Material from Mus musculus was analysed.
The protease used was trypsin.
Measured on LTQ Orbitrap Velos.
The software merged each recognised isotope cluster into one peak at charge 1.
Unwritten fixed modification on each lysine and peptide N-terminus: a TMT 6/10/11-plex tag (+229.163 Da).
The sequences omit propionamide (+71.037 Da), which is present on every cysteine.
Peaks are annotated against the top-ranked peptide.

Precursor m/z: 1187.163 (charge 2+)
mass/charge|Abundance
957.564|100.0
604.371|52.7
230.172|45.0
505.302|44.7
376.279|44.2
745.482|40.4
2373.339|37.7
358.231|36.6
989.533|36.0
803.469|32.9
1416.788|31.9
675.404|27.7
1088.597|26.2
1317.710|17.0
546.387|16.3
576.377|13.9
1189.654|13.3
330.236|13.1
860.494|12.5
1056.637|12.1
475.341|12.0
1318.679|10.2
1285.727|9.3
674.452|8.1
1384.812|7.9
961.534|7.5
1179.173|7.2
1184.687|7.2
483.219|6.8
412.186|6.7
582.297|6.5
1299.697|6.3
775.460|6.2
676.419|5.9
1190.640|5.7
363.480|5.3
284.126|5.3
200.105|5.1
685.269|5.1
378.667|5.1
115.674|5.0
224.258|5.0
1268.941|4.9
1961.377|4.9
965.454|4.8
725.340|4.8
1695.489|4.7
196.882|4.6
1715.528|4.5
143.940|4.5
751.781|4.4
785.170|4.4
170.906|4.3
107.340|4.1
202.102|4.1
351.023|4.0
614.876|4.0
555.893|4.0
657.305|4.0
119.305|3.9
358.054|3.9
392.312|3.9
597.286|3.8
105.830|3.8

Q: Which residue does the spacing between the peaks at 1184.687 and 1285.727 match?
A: The interval measures 101.040 and matches threonine (T), residue mass 101.048.

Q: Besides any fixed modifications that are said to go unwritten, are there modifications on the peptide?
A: No.

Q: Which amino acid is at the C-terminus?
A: Lysine, K.

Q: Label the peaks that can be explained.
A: 376.28 -> y1 +K, 475.34 -> y2 +V, 546.39 -> y3 +A, 674.45 -> y4 +Q, 745.48 -> y5 +A, 957.56 -> y7 +PD, 1056.64 -> y8 +V, 1184.69 -> y9 +Q, 1285.73 -> y10 +T, 1384.81 -> y11 +V, 358.23 -> b1 +Q, 505.30 -> b2 +F, 604.37 -> b3 +V, 675.40 -> b4 +A, 803.47 -> b5 +Q, 860.49 -> b6 +G, 989.53 -> b7 +E, 1088.60 -> b8 +V, 1189.65 -> b9 +T, 1317.71 -> b10 +Q, 1416.79 -> b11 +V, 1299.70 -> b10-18, 330.24 -> a1, 576.38 -> a3, 961.53 -> a7, 2373.34 -> precursor, 200.11 -> internal AQ, 284.13 -> internal PDA, 412.19 -> internal PDAQ, 582.30 -> internal PDAQAV, 230.17 -> tag ion

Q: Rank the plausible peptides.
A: QFVAQGEVTQVPDAQAVK
Estimated confidence: confident

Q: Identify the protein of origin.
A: Leucine-rich repeat LGI family member 3 (Lgi3, Q8K406), residues 410 to 427.